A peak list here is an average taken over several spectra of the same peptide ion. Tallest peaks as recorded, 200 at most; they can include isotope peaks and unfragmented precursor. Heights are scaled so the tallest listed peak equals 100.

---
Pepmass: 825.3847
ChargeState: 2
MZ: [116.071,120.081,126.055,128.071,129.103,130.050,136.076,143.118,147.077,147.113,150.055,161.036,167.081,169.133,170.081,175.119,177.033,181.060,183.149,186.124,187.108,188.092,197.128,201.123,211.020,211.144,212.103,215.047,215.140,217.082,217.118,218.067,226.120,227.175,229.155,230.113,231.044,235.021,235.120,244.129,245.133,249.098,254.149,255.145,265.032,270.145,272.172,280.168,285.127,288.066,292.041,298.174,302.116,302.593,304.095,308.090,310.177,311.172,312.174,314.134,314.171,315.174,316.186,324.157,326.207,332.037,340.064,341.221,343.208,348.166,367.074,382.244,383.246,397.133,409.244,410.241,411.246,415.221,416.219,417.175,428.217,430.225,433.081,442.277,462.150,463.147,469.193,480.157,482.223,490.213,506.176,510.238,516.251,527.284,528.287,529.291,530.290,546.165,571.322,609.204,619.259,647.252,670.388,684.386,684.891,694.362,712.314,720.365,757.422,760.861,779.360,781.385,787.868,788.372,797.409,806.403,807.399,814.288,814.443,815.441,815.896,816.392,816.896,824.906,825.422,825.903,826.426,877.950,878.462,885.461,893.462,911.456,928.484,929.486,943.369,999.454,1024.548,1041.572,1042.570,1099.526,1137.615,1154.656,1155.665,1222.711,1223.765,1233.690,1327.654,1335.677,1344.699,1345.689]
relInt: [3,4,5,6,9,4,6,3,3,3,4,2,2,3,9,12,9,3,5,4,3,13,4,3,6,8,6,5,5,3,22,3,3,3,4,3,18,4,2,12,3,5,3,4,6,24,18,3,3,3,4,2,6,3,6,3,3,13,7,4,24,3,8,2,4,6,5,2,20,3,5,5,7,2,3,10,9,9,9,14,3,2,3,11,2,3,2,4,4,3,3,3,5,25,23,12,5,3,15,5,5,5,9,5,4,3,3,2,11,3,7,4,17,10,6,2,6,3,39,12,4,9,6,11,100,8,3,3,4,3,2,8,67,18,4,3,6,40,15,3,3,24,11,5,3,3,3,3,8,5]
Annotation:
- 175.119: y1
- 226.120: internal GSV-H2O
- 244.129: internal GSV
- 245.133: internal GSV 13C
- 255.145: y2-NH3
- 272.172: y2
- 341.221: internal LLN
- 343.208: y3
- 415.221: internal SVEV
- 442.277: y4
- 571.322: y5
- 609.204: b3
- 670.388: y6
- 757.422: y7
- 797.409: y8-NH3
- 814.443: y8
- 815.441: y8 13C
- 911.456: y9-NH3
- 928.484: y9
- 929.486: y9 13C
- 1024.548: y10-NH3
- 1041.572: y10
- 1042.570: y10 13C
- 1154.656: y11
- 1155.665: y11 13C
Peptide candidates:
  SC[Glutathione]LLNGSVEVAPR | 0.99
Modified residues: glutathionylation on C2; Intensity explained: 32%; Residues whose order the peaks leave open: S1-C2

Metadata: Sample: Escherichia coli. Fragmented using HCD.